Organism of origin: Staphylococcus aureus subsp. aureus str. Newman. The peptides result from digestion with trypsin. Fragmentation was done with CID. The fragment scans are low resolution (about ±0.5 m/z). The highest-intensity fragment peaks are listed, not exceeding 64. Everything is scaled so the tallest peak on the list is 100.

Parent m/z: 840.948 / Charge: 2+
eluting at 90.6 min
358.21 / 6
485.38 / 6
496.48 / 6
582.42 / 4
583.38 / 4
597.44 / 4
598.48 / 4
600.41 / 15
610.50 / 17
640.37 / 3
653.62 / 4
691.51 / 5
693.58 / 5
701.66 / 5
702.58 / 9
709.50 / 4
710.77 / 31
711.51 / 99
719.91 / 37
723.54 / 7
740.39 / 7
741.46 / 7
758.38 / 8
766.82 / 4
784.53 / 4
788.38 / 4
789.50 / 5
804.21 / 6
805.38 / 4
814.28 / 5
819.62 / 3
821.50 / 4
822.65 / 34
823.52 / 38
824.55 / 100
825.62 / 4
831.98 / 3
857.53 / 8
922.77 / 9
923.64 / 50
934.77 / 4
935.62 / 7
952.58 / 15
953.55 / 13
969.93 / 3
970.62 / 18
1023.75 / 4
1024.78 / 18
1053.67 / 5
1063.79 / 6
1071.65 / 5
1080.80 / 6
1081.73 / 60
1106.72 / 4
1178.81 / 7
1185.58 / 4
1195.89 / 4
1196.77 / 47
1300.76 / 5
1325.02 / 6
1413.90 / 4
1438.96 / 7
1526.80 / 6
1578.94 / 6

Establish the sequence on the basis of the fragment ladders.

The uncharged mass of the precursor at m/z 840.948 (2+) is 1679.881 Da.

We read the y series from the C-terminus, starting from water plus a proton (19.018):
y(n) 496.48: +477.46 = an unread stretch
y(n) 610.50: +114.02 = N
y(n) 711.51: +101.01 = T
y(n) 824.55: +113.04 = L/I
y(n) 923.64: +99.09 = V
y(n) 1024.78: +101.14 = T
y(n) 1081.73: +56.95 = G
y(n) 1196.77: +115.04 = D
y(n) 1438.96: +242.19 = a mass that would fit E + L/I, or K/Q + N
What is left from the last y ion to MH+: 241.93 = a mass that would fit E + L/I, or K/Q + N

b series (read from the N-terminus; start 1.007, a proton):
b(n) 485.38: +484.37 = an unread stretch
b(n) 600.41: +115.03 = D
b(n) 758.38: +157.97 = a mass that would fit A + S, or G + T
b(n) 857.53: +99.15 = V
b(n) 970.62: +113.09 = L/I
b(n) 1071.65: +101.03 = T
b(n) 1185.58: +113.93 = N
b(n) 1300.76: +115.18 = D
b(n) 1413.90: +113.14 = L/I
b(n) 1526.80: +112.90 = L/I
MH+ - H2O - last b ion: 136.08 = an unread stretch

What the steps support is [gap 241.93][gap 242.19]DGTVLTNDLL[gap 136.08]; they leave the rest open. Any L could be I.

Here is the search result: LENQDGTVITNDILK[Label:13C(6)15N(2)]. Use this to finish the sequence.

241.93 Da is LE, whose residues add up to 242.127.
242.19 Da is NQ, whose residues add up to 242.102.
136.08 Da is K[Label:13C(6)15N(2)], whose residues add up to 136.109.
Peptide mass: 1679.882 Da (calculated).

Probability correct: 99%
Assigned peaks: 485.38 (b4), 496.48 (y4), 582.42 (b5-H2O), 600.41 (b5), 610.50 (y5), 640.37 (b6-NH3), 693.58 (y6-H2O), 711.51 (y6), 719.91 (y13^2), 740.39 (b7-H2O), 758.38 (b7), 784.53 (y14^2), 824.55 (y7), 825.62 (y7+i), 857.53 (b8), 923.64 (y8), 952.58 (b9-H2O), 970.62 (b9), 1024.78 (y9), 1053.67 (b10-H2O), 1063.79 (y10-H2O), 1071.65 (b10), 1081.73 (y10), 1178.81 (y11-H2O), 1185.58 (b11), 1196.77 (y11), 1300.76 (b12), 1413.90 (b13), 1438.96 (y13), 1526.80 (b14)